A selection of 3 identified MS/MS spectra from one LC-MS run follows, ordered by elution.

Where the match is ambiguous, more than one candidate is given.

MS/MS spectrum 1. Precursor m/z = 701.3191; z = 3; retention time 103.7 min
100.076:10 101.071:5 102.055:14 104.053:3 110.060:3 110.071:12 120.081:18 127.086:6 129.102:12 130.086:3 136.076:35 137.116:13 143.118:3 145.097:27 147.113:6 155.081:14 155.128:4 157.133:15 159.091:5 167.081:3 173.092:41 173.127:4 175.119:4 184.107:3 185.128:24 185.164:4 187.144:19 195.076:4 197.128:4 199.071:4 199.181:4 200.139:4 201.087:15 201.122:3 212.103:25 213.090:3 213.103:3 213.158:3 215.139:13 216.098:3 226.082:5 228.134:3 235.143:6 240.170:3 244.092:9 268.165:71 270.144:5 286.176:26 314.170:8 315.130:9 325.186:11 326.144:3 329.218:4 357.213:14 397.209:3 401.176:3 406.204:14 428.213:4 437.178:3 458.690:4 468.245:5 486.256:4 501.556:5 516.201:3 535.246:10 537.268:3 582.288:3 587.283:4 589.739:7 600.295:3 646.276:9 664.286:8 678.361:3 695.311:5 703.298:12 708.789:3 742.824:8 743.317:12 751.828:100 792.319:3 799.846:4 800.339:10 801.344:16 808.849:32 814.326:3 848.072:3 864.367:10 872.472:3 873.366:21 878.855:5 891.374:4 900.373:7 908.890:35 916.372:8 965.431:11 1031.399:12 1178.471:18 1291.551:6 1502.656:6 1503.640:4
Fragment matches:
- y4, 406.204
- y5 +E, 535.246
- y6 +E, 664.286
- y7 +H, 801.344
- y7++, 401.176
- y8 +D, 916.372
- y8++, 458.690
- y9 +D, 1031.399
- y9++, 516.201
- y10 +F, 1178.471
- y10++, 589.739
- y11 +L, 1291.551
- y11++, 646.276
- y12++ +N, 703.298
- y13 +P, 1502.656
- y13++, 751.828
- y14++ +N, 808.849
- y15++ +E, 873.366
- y16++ +A, 908.890
- y17++ +L, 965.431
- b2 +AT, 173.092
- b3 +L, 286.176
- b4 +A, 357.213
- b5 +E, 486.256
- b6 +N, 600.295
- y13-H2O++, 742.824
- y13-NH3++, 743.317
- y14-H2O++, 799.846
- y14-NH3++, 800.339
- y15-H2O++, 864.367
- y16-NH3++, 900.373
- b2-H2O, 155.081
- b3-H2O, 268.165
- b5-H2O, 468.245
- b6-H2O, 582.288
- a2, 145.097
- a4, 329.218
- parent-H2O+++, 695.311
- int LA-CO, 157.133
- int NP-CO, 184.107
- int LA, 185.128
- int TL-CO, 187.144
- int TL-H2O, 197.128
- int NL-CO, 200.139
- int AE, 201.087
- int NP, 212.103
- int TL, 215.139
- int EN-CO, 216.098
- int EN-H2O, 226.082
- int NL, 228.134
- int EN, 244.092
- int LAE, 314.170
- int AEN, 315.130
- int PNL, 325.186
- int NPN, 326.144
- int LAEN, 428.213
- int PNLFD, 587.283
- imm E, 102.055
- imm H, 110.071
- imm F, 120.081
Possible peptides:
1) ATLAENPNLFDDHEEGRSS [99%]
Modified residues: none; Molecular formula: C87H132N26O35; Organism: Homo sapiens; Residues the ladder does not order: A1-T2, G16-S19

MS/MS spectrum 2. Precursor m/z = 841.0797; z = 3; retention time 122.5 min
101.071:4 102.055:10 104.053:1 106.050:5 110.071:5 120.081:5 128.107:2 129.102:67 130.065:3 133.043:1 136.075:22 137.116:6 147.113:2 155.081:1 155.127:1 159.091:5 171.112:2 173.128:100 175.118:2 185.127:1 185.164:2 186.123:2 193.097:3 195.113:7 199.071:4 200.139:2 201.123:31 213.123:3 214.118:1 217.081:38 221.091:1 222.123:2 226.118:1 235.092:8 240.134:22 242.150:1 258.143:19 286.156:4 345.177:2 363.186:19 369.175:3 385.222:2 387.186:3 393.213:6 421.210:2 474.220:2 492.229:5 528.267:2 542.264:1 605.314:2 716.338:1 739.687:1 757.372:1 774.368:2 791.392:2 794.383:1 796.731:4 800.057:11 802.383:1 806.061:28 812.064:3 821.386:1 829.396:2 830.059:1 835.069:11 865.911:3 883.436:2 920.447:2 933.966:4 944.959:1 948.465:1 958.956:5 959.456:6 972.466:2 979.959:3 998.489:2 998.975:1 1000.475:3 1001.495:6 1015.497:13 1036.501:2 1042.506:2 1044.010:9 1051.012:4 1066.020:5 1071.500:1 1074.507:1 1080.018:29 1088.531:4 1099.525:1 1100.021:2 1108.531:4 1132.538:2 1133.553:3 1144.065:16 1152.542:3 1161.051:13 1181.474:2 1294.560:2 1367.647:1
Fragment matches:
- y1 +S, 106.050
- y2 +E, 235.092
- y3 +K, 363.186
- y4 +E, 492.229
- y5 +L, 605.314
- y6 +W, 791.392
- y11, 1367.647
- y17++, 1000.475
- y18++ +T, 1051.012
- y19++ +Y, 1132.538
- y20++ +G, 1161.051
- y21+++ +L, 812.064
- b2 +SL, 201.123
- b3 +G, 258.143
- b4 +Y, 421.210
- b9, 920.447
- b10++ +Y, 542.264
- b16++, 865.911
- b17++ +W, 958.956
- b18++ +L, 1015.497
- b19++ +E, 1080.018
- b20++ +K, 1144.065
- y2-H2O, 217.081
- y3-H2O, 345.177
- y4-H2O, 474.220
- y6-NH3, 774.368
- y20-NH3++, 1152.542
- b3-H2O, 240.134
- b19-NH3++, 1071.500
- a2, 173.128
- a4, 393.213
- parent-H2O+++, 835.069
- int LG, 171.112
- int GY-CO, 193.097
- int GY, 221.091
- int EKE-H2O, 369.175
- int EKE, 387.186
- imm E, 102.055
- imm Y, 136.075
- imm W, 159.091
- b17++ isotope, 959.456
Possible peptides:
1) SLGYTGARNYAGAYREWLEKES [99%]
Modified residues: none; Molecular formula: C112H165N31O36; Organism: Homo sapiens; Residues the ladder does not order: G6-N9, G12-E16

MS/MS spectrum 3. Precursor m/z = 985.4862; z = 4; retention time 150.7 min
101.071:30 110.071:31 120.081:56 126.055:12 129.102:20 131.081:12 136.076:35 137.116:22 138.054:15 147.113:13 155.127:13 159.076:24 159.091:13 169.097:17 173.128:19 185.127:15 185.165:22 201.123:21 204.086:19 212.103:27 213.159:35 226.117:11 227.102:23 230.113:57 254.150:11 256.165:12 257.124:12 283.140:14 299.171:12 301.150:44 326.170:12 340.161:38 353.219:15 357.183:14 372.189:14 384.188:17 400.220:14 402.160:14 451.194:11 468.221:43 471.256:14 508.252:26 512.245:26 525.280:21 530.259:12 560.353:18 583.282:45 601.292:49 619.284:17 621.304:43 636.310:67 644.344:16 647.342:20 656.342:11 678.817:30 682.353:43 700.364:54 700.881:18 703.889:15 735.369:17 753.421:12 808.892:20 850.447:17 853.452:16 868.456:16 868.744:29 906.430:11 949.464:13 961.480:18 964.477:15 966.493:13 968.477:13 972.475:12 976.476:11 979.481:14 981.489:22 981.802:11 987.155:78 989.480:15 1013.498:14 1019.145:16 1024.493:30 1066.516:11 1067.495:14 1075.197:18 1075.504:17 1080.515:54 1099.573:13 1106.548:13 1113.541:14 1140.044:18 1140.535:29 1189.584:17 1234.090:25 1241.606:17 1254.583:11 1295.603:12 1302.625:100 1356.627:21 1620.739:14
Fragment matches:
- y1 +K, 147.113
- y5, 560.353
- y10, 1241.606
- y10++, 621.304
- y11 +N[Deamidated], 1356.627
- y11++, 678.817
- y12++ +I, 735.369
- y13++ +F, 808.892
- y17++, 1066.516
- y18++ +F, 1140.044
- y19++ +V, 1189.584
- y21++ +PE, 1302.625
- y21+++, 868.744
- y25+++, 1024.493
- y27+++ +PA, 1080.515
- y28+++ +V, 1113.541
- b2 +SA, 159.076
- b3 +A, 230.113
- b4 +A, 301.150
- b6 +TQ, 530.259
- b7 +A, 601.292
- b8 +V, 700.364
- b10 +PA, 868.456
- y1-H2O, 129.102
- y8-NH3, 981.489
- b3-H2O, 212.103
- b4-H2O, 283.140
- b5-H2O, 384.188
- b6-H2O, 512.245
- b7-H2O, 583.282
- b8-H2O, 682.353
- b10-H2O, 850.447
- a2, 131.081
- int PA, 169.097
- int QP, 226.117
- int PE, 227.102
- int QQ, 257.124
- int QAV, 299.171
- int PEV, 326.170
- int PNQ, 340.161
- int AATQ, 372.189
- int TQAV, 400.220
- int PNQQ, 468.221
- int PAPNQ, 508.252
- int PAPNQQ, 636.310
- imm Q, 101.071
- imm H, 110.071
- imm F, 120.081
- imm W, 159.091
Possible peptides:
1) SAAATQAVPAPNQQPEVFC[Carbamidomethyl]NQIFIN[Deamidated]NEWHDAVSRK [98%]
Modified residues: carbamidomethylation on C19 and deamidation on N25; Molecular formula: C172H260N50O55S; Organism: Homo sapiens; Residues the ladder does not order: S1-A2, T5-Q6, P9-A10, P11-Q14, P15-E16, C19-I22, N26-D30, A31-R34

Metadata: The biological source of the sample is Homo sapiens. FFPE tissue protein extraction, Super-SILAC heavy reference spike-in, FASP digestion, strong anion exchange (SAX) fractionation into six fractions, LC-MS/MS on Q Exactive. Sample details: material: prostate tissue (FFPE radical prostatectomy); extract: whole cell protein extract, SAX fractionated; method: Super-SILAC spike-in reference, Q Exactive. Fragmentation type: HCD.